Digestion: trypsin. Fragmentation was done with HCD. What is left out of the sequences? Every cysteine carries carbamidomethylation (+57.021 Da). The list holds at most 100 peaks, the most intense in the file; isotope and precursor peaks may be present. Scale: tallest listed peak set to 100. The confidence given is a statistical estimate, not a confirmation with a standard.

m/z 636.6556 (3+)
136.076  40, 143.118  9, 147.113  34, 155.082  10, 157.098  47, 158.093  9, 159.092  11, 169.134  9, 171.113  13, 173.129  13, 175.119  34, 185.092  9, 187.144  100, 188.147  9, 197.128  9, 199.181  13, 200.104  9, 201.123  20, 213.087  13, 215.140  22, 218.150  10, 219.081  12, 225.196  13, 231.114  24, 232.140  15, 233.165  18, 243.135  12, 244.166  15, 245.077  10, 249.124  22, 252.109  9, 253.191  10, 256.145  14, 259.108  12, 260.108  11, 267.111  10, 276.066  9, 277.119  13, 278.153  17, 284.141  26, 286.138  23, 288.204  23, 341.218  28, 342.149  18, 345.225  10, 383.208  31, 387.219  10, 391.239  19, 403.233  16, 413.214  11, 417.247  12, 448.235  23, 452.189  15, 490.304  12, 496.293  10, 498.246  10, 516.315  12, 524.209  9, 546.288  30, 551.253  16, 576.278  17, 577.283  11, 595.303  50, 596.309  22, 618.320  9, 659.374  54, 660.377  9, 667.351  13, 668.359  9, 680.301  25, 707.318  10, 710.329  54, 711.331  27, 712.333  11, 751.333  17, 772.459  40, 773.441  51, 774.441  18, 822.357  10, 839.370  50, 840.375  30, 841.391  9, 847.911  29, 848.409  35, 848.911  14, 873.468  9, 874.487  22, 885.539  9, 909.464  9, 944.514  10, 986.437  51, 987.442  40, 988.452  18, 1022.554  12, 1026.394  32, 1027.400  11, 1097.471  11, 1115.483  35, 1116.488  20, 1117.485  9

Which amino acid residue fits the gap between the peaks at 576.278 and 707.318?
The interval measures 131.040 and matches methionine (M), residue mass 131.040.

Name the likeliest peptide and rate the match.
- LGNQYMQAQTPWVLMK, probability 99%

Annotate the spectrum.
y6 (773.44); immonium Y (136.08); y1 (147.11); y7 (874.49); y3 (391.24); y6 iso1 (774.44); y2 (278.15); b5 (576.28); b2 (171.11); y4 (490.30); b5 iso1 (577.28); immonium W (159.09); b4 (413.21); y6++ (387.22); b6 (707.32); a2 (143.12)